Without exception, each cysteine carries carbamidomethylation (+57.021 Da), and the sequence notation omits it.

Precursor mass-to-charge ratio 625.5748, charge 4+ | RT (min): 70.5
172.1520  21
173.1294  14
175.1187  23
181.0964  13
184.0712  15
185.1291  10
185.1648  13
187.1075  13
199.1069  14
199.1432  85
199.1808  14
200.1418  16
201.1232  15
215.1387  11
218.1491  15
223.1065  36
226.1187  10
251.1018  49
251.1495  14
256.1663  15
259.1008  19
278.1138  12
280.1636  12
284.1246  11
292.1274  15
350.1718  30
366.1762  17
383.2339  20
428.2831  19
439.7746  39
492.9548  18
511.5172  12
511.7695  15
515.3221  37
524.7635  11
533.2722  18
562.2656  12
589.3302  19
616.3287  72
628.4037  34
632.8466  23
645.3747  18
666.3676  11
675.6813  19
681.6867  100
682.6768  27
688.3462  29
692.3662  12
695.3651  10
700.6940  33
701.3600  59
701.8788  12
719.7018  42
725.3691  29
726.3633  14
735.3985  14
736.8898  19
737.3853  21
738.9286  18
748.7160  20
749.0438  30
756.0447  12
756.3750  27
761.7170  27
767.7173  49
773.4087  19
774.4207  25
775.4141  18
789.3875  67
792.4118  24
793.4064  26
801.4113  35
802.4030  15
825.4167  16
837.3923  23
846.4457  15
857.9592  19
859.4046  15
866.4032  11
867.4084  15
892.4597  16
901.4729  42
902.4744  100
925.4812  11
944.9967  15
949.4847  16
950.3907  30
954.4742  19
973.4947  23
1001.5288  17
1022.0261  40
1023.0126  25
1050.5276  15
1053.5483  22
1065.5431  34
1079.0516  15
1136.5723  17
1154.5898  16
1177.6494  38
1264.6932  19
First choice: VVGSGGPGSSLEAHSPSDLHISPLAK (99%)
Modifications: none
Mass error: -2.6 ppm
Intensity explained: 41%
Residues whose order the peaks leave open: A13-H14, P16-D18, P23-L24, A25-K26
Assignments: 681.6867 (y20+++), 199.1432 (b2), 767.7173 (y24+++), 719.7018 (y22+++), 901.4729 (y17++), 1022.0261 (y20++), 439.7746 (y8++), 1177.6494 (y11), 515.3221 (y5), 801.4113 (y15++), 628.4037 (y6), 700.6940 (y21+++), 749.0438 (y23+++ M+1), 792.4118 (y15-H2O++), 973.4947 (y19++), 632.8466 (y12++), 737.3853 (y14++ M+1), 383.2339 (y7++), 748.7160 (y23+++), 589.3302 (y11++), 857.9592 (y16++), 259.1008 (int. GSGG), 428.2831 (y4), 1264.6932 (y12), 736.8898 (y14++), 366.1762 (int. DLH), 892.4597 (y17-H2O++), 944.9967 (y18++), 1050.5276 (y21++), 201.1232 (y2-NH3), 256.1663 (b3), 218.1491 (y2), 1079.0516 (y22++), 692.3662 (y13-H2O++)

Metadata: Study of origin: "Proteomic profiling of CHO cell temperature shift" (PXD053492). organism=Cricetulus griseus. The study asks how lowering culture temperature changes the proteome of a monoclonal antibody-producing CHO-K1 cell line. Shake-flask cultures were grown at 37 °C, and after 48 h some flasks were shifted to 31 °C while the others stayed at 37 °C. Cells were sampled for label-free LC-MS/MS proteomics. The sample: strain: CHO-K1 (monoclonal antibody producing); material: cells; medium: SFM-II; treatment: temperature shift to 31 °C. Protein cleavage by trypsin. Fragmentation: HCD; instrument: Orbitrap Eclipse.